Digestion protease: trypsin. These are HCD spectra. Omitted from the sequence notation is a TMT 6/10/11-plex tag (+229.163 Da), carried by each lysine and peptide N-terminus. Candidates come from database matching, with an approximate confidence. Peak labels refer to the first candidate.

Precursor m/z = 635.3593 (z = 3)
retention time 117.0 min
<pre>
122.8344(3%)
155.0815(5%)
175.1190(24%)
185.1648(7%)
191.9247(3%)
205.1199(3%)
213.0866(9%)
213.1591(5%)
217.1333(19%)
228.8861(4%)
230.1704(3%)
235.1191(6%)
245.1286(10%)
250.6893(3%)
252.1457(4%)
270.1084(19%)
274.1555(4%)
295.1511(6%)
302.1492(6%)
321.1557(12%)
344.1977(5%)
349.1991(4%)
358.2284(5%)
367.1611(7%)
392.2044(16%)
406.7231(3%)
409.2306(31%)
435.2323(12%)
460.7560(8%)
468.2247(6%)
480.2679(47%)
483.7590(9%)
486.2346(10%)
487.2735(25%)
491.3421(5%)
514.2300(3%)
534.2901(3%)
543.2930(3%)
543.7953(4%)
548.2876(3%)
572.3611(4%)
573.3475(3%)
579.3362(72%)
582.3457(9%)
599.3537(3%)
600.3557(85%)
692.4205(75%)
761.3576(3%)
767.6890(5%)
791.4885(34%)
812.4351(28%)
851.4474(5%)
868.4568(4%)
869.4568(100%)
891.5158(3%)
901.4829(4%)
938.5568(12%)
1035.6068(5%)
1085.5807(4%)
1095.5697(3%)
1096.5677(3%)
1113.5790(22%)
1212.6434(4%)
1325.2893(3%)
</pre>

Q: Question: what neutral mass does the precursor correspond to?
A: 1903.056 Da. Working: subtract the proton mass 1.00728 from the m/z, then multiply by 3.

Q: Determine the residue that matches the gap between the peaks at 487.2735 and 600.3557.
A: That is a gap of 113.0822, so it matches leucine or isoleucine (L/I) (residue mass 113.0841).

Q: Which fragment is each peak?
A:
175.1190 → y1 +R
409.2306 → y3 +PH
205.1199 → y3++
480.2679 → y4 +A
579.3362 → y5 +V
692.4205 → y6 +L
791.4885 → y7 +V
938.5568 → y8 +F
1035.6068 → y9 +P
358.2284 → b1 +Q
487.2735 → b2 +E
600.3557 → b3 +L
812.4351 → b5 +PD
869.4568 → b6 +G
1113.5790 → b8 +PF
1212.6434 → b9 +V
295.1511 → y2-NH3
392.2044 → y3-NH3
582.3457 → b3-H2O
851.4474 → b6-H2O
1095.5697 → b8-H2O
572.3611 → a3
1085.5807 → a8
155.0815 → internal GP
185.1648 → internal VL-CO
213.0866 → internal PD
213.1591 → internal VL
217.1333 → internal PF-CO
235.1191 → internal PH
245.1286 → internal PF
270.1084 → internal PDG
302.1492 → internal GPF
344.1977 → internal PFV
367.1611 → internal PDGP
514.2300 → internal PDGPF
230.1704 → tag ion
1096.5677 → b8-H2O isotope

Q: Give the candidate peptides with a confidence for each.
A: QELPDGPFVLVAPHR 99%